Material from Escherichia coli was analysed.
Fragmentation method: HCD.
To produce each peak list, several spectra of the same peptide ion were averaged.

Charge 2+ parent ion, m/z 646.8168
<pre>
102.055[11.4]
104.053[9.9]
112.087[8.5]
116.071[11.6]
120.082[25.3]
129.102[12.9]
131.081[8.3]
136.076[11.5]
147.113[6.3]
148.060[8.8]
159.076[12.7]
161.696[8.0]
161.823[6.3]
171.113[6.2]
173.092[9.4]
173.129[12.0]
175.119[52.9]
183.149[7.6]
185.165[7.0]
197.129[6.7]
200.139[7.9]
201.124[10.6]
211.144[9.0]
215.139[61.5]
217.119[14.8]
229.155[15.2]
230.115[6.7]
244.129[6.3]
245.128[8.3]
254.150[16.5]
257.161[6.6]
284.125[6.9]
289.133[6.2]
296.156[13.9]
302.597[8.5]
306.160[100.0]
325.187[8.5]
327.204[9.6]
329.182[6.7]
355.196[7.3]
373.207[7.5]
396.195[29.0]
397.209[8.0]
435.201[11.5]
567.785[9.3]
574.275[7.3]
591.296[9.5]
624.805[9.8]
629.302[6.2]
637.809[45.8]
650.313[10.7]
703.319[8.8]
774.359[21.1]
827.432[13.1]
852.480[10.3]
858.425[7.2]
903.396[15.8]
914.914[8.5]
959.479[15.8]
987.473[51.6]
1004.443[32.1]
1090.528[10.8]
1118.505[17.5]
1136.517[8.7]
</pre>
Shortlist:
- ASLTEAEREMR (0.99)
Mods: none | Formula: C51H89N17O20S | Calculated monoisotopic mass: 1291.6190 Da | Share of listed intensity explained: 66% | Protein match: Stringent starvation protein A (sspA, P0ACA3) | Species: Escherichia coli | Order not fixed by the main ion series: A1-S2, L3-T4, A6-E7
Assignments:
175.119: y1+
306.160: y2+
435.201: y3+
591.296: y4+
396.195: y6++
567.785: y9++
159.076: b2+
373.207: b4+
858.425: b8+
987.473: b9+
1118.505: b10+
289.133: y2-NH3+
574.275: y4-NH3+
703.319: y5-NH3+
774.359: y6-NH3+
903.396: y7-NH3+
1004.443: y8-NH3+
254.150: b3-H2O+
355.196: b4-H2O+
131.081: a2+
959.479: a9+
1090.528: a10+
637.809: precursor-H2O++
173.129: internal SL-CO
197.129: internal LT-H2O
201.124: internal SL
215.139: internal LT
102.055: immonium E
104.053: immonium M
112.087: immonium R-NH3